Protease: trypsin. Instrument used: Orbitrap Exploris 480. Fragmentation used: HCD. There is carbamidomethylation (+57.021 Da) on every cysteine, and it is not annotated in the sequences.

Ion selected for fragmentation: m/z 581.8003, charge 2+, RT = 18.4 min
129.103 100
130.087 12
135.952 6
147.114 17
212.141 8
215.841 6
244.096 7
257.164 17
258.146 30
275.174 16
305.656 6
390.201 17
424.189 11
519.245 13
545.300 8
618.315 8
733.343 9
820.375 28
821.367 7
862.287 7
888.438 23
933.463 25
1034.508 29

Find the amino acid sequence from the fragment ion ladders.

Precursor m/z 581.8003, charge 2+, neutral mass 1161.586 Da.

Start at 19.018 (water plus a proton) and follow the y series from the C-terminus:
y1 147.114: +128.096 = K
y2 275.174: +128.060 = Q
y3 390.201: +115.027 = D
y4 519.245: +129.044 = E
y5 618.315: +99.070 = V
y6 733.343: +115.028 = D
y7 820.375: +87.032 = S
y8 933.463: +113.088 = L/I
y9 1034.508: +101.045 = T
Subtracting the last y ion from MH+: 128.09 = K

The b ions, taken from the N-terminus, build up from a proton (1.007):
b ion 545.300: +544.293 = a gap that this step does not resolve
b ion 888.438: +343.138 = a gap that this step does not resolve
MH+ less water exceeds the last b ion by 256.14, corresponding to a mass that would fit K + Q

The peptide in the match is KTLSDVEDQK, at 1161.588 Da by calculation. Note that the steps do not separate L from I.

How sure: 0.99
Annotated peaks: 129.103: y1-H2O, 130.087: y1-NH3, 147.114: y1, 212.141: b2-H2O, 244.096: internal DQ, 257.164: y2-H2O, 258.146: y2-NH3, 275.174: y2, 390.201: y3, 519.245: y4, 545.300: b5, 618.315: y5, 733.343: y6, 820.375: y7, 888.438: b8, 933.463: y8, 1034.508: y9